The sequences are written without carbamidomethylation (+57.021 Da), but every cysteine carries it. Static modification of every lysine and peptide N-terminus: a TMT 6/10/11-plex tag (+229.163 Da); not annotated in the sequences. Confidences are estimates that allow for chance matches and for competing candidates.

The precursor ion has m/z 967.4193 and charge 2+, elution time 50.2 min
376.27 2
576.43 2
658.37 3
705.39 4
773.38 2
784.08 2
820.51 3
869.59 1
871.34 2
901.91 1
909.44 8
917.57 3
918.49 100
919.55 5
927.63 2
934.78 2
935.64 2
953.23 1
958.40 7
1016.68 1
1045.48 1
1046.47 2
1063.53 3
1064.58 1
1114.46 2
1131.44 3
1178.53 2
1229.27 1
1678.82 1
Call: ETES[Phospho]DQDDEAEK
Confidence: 55%
Runners-up: ET[Phospho]ESDQDDEAEK (confidence 45%)
Localization is not certain.
Organism: Mus musculus
Peak assignments under the best match:
* 918.49 = precursor-H3PO4++
* 958.40 = precursor-H2O++
* 705.39 = y4
* 820.51 = y5
* 1063.53 = y7
* 1131.44 = b8-H3PO4
* 917.57 = y6-H2O
* 658.37 = b4-H3PO4
* 376.27 = y1
* 1178.53 = y8
* 1114.46 = b7
* 773.38 = b5-H3PO4
* 576.43 = y3
* 871.34 = b5
* 1045.48 = y7-H2O
* 1064.58 = y7 13C

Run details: The sample under study is from Mus musculus. Recorded for this sample: material: striatum; treatment: L-DOPA; extract: phosphopeptide enrichment (Fe-NTA). Cleavage enzyme: trypsin. Mass spectrometer Orbitrap Fusion, fragmentation CID. Fragment tolerance: 0.5 m/z.